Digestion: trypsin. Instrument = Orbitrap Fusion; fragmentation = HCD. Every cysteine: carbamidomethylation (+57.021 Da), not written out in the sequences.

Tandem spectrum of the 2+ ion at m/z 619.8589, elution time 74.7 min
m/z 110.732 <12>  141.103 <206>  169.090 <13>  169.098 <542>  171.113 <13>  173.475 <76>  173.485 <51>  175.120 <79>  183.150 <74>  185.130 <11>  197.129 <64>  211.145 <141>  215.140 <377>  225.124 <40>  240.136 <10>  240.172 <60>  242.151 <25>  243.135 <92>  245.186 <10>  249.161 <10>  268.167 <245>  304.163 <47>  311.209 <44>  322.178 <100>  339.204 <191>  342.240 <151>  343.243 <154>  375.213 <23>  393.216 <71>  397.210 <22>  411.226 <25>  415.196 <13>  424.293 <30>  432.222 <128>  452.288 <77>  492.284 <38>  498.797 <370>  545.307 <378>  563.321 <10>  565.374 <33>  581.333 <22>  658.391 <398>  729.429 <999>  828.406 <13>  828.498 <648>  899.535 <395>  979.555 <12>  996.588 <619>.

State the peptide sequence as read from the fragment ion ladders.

Converting the precursor at m/z 619.8589 (2+) to neutral mass gives 1237.703 Da.

y series read C-terminus first; origin at water plus a proton (19.018):
y1 175.120: +156.102 = R
y2 304.163: +129.043 = E
y3 432.222: +128.059 = Q
y4 545.307: +113.085 = L/I
y5 658.391: +113.084 = L/I
y6 729.429: +71.038 = A
y7 828.498: +99.069 = V
y8 899.535: +71.037 = A
y9 996.588: +97.053 = P
What is left from the last y ion to MH+: 242.12 = a mass that would fit E + L/I, or K + N

The b series is read from the N-terminus and starts from a proton (1.007):
b2 243.135: +242.128 = a mass that would fit E + L/I, or K + N
b4 411.226: +168.091 = a mass that would fit A + P
b6 581.333: +170.107 = a mass that would fit A + V, or G + L/I

Reading, N- to C-terminus: <gap 242.128>PAVALLQER (unresolved stretches are given as masses). L = Leu or Ile.

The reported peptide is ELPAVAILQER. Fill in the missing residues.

- EL: calculated 242.127, observed 242.128
Total: 1237.703 Da calculated, 1237.703 Da from the precursor.

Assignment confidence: secure, 99%
Annotation:
y6: 729.429
y7: 828.498
y9: 996.588
internal PA: 169.098
y5: 658.391
y8: 899.535
y4: 545.307
a2: 215.140
y9(2+): 498.797
internal PAV: 268.167
internal PA-28: 141.103
internal PAVA: 339.204
internal LP: 211.145
y3: 432.222
b3-18: 322.178
b2: 243.135
y1: 175.120
internal PAVAI: 452.288
internal LP-28: 183.150
b4-18: 393.216
y2: 304.163
b2-18: 225.124
b5-18: 492.284
internal PAVAIL: 565.374
b4: 411.226
internal LQ: 242.151
b6: 581.333
y3-17: 415.196
internal AV: 171.113
y9-17: 979.555
internal AI: 185.130
b6-18: 563.321